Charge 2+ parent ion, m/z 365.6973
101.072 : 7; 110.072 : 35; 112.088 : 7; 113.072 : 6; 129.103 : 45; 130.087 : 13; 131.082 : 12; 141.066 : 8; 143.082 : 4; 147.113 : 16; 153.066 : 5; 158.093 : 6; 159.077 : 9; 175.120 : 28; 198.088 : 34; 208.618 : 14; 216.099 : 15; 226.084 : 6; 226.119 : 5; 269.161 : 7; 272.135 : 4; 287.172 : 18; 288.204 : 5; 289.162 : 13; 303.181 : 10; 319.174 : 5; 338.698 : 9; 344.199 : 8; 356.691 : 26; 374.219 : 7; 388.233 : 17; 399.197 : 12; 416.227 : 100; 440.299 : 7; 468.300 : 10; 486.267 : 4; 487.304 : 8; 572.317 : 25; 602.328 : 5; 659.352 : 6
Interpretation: ASGVPSGR
ID confidence: high
Other contenders: none
Modified residues: none; Bonds covered: 6 of 7; Protein: tRNA (guanine(26)-N(2))-dimethyltransferase (TRMT1, Q9NXH9); Location: 362-369; Order not fixed by the main ion series: S6-G7
Assigned peaks:
101.072 : 7 <n/a>; 110.072 : 35 <n/a>; 112.088 : 7 <imm. R-17>; 113.072 : 6 <n/a>; 129.103 : 45 <n/a>; 130.087 : 13 <n/a>; 131.082 : 12 <a2>; 141.066 : 8 <b2-18>; 143.082 : 4 <n/a>; 147.113 : 16 <n/a>; 153.066 : 5 <n/a>; 158.093 : 6 <y1-17>; 159.077 : 9 <b2>; 175.120 : 28 <y1>; 198.088 : 34 <b3-18>; 208.618 : 14 <y4^2+>; 216.099 : 15 <b3>; 226.084 : 6 <n/a>; 226.119 : 5 <n/a>; 269.161 : 7 <n/a>; 272.135 : 4 <n/a>; 287.172 : 18 <n/a>; 288.204 : 5 <n/a>; 289.162 : 13 <n/a>; 303.181 : 10 <n/a>; 319.174 : 5 <y3>; 338.698 : 9 <n/a>; 344.199 : 8 <n/a>; 356.691 : 26 <precursor-18^2+>; 374.219 : 7 <n/a>; 388.233 : 17 <n/a>; 399.197 : 12 <y4-17>; 416.227 : 100 <y4>; 440.299 : 7 <n/a>; 468.300 : 10 <n/a>; 486.267 : 4 <n/a>; 487.304 : 8 <n/a>; 572.317 : 25 <y6>; 602.328 : 5 <n/a>; 659.352 : 6 <y7>

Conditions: The sample under study is from Homo sapiens. The peptides come from proteins digested with trypsin. Fragmented by HCD.